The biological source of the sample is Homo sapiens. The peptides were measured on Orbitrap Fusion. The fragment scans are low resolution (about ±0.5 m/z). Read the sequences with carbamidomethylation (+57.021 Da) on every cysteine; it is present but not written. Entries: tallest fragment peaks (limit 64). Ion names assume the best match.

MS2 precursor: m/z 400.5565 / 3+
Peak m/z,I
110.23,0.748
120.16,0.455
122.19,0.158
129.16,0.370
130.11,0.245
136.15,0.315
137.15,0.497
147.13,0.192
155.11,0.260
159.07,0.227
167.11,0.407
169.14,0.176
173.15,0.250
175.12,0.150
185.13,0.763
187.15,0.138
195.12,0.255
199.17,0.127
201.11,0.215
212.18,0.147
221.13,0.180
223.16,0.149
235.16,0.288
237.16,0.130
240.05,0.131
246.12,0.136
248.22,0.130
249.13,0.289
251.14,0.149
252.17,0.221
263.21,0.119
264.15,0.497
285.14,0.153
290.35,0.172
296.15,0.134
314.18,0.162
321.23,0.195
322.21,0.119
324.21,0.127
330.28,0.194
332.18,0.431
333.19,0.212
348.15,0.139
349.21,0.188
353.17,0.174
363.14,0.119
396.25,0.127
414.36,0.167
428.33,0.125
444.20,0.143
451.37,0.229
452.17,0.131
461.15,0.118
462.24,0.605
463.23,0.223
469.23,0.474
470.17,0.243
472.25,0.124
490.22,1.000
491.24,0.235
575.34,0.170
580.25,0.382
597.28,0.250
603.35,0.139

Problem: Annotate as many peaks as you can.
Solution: 490.22: b4; 185.13: y1; 110.23: imm. H; 264.15: b2; 469.23: y3; 120.16: imm. F; 332.18: y2; 167.11: y1-H2O; 597.28: y4; 491.24: b4 isotope; 314.18: y2-H2O; 603.35: b5; 246.12: b2-H2O or b4++

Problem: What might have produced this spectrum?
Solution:
#1 R[+10.0083]PPEIQHFR[+10.0083], secure, 99%

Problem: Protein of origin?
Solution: Histone-lysine N-methyltransferase EHMT2 (EHMT2, Q96KQ7), residues 201 to 209.

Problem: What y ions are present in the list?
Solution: y1, y2, y3 and y4.

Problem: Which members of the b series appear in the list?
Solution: b2, b4 and b5.